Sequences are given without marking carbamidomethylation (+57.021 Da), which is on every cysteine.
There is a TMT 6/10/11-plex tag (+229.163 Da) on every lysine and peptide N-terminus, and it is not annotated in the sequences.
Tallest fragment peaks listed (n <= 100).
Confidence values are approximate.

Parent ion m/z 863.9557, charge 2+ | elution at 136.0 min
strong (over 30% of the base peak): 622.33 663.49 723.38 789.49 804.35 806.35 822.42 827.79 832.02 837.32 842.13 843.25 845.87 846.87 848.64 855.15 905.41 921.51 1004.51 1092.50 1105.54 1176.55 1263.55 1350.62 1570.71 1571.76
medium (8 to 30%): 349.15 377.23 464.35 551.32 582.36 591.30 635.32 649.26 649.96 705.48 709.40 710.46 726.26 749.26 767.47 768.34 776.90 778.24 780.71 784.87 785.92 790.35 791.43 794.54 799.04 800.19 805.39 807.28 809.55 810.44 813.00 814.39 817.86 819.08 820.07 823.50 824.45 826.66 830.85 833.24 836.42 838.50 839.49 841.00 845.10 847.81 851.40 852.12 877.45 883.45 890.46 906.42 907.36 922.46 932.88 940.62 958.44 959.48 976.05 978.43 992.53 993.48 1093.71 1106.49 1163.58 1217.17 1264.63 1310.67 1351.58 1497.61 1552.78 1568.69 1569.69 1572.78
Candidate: FSSATVVGNAFQGGR (high, 99%)
Formula: C73[13C]4H120N21[15N]O23 | Calculated monoisotopic mass: 1725.9001 Da | Precursor error: -1.9 ppm | Explained intensity: 39% | From protein: Grifin (Grifin, Q9D1U0) | Protein's organism: Mus musculus | Observed mass: 1725.897 Da
Assignments:
| m/z | ion |
|---|---|
| 349.15 | a1+ |
| 377.23 | b1+ |
| 464.35 | b2+ |
| 551.32 | b3+ |
| 622.33 | b4+ |
| 635.32 | y6+ |
| 723.38 | b5+ |
| 749.26 | y7+ |
| 804.35 | b6-H2O+ |
| 805.39 | b6-H2O+ 13C |
| 806.35 | y8+ |
| 807.28 | y8+ 13C |
| 822.42 | b6+ |
| 823.50 | b6+ 13C |
| 855.15 | precursor-H2O++ |
| 905.41 | y9+ |
| 906.42 | y9+ 13C |
| 921.51 | b7+ |
| 922.46 | b7+ 13C |
| 978.43 | b8+ |
| 1004.51 | y10+ |
| 1092.50 | b9+ |
| 1105.54 | y11+ |
| 1106.49 | y11+ 13C |
| 1163.58 | b10+ |
| 1176.55 | y12+ |
| 1263.55 | y13+ |
| 1264.63 | y13+ 13C |
| 1310.67 | b11+ |
| 1350.62 | y14+ |
| 1351.58 | y14+ 13C |
| 1552.78 | b14+ |

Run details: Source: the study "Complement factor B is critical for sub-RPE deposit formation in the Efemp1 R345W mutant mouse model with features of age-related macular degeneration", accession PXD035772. The sample material stems from Mus musculus. Digestion of the proteins employed trypsin. MS instrument: Orbitrap Fusion Lumos | fragmentation: CID. Fragments were measured at unit resolution, so match them within 0.5 m/z.